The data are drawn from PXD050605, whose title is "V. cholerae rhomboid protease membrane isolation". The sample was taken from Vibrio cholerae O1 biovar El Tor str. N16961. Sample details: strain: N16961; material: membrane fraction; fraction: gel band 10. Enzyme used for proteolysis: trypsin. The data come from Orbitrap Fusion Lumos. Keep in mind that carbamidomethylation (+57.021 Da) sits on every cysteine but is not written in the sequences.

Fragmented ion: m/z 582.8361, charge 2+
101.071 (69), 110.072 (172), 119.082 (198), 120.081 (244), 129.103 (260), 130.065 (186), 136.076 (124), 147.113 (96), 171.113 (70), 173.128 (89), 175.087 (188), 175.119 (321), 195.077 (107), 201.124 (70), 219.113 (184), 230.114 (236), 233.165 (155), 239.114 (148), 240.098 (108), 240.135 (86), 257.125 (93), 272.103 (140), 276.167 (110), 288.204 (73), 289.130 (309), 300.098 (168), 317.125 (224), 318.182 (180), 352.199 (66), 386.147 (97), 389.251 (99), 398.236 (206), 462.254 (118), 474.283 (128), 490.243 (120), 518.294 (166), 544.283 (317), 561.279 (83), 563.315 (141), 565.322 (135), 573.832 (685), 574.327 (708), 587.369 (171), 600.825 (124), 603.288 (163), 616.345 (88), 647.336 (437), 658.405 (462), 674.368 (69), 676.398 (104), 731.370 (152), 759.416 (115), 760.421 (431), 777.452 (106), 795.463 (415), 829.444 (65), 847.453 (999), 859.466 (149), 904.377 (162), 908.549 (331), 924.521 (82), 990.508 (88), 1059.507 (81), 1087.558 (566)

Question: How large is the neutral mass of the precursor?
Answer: The expression (m/z − 1.00728) × 2 evaluates to 1163.658 Da.

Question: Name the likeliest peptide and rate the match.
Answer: QQLHALWLR
Match probability: 99%
Alternatives: nothing close

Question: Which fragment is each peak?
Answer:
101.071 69 a1
110.072 172 immonium H
119.082 198 ?
120.081 244 ?
129.103 260 ?
130.065 186 ?
136.076 124 ?
147.113 96 ?
171.113 70 ?
173.128 89 ?
175.087 188 ?
175.119 321 y1
195.077 107 ?
201.124 70 ?
219.113 184 ?
230.114 236 ?
233.165 155 ?
239.114 148 b2-H2O
240.098 108 b2-NH3
240.135 86 ?
257.125 93 b2
272.103 140 ?
276.167 110 ?
288.204 73 y2
289.130 309 ?
300.098 168 ?
317.125 224 ?
318.182 180 ?
352.199 66 b3-H2O
386.147 97 ?
389.251 99 ?
398.236 206 y6²⁺
462.254 118 ?
474.283 128 y3
490.243 120 b4-NH3
518.294 166 ?
544.283 317 ?
561.279 83 b5-NH3
563.315 141 ?
565.322 135 ?
573.832 685 precursor-H2O²⁺
574.327 708 precursor-NH3²⁺
587.369 171 y4
600.825 124 ?
603.288 163 ?
616.345 88 ?
647.336 437 ?
658.405 462 y5
674.368 69 b6-NH3
676.398 104 ?
731.370 152 ?
759.416 115 ?
760.421 431 ?
777.452 106 ?
795.463 415 y6
829.444 65 ?
847.453 999 ?
859.466 149 b7-H2O
904.377 162 ?
908.549 331 y7
924.521 82 ?
990.508 88 ?
1059.507 81 ?
1087.558 566 ?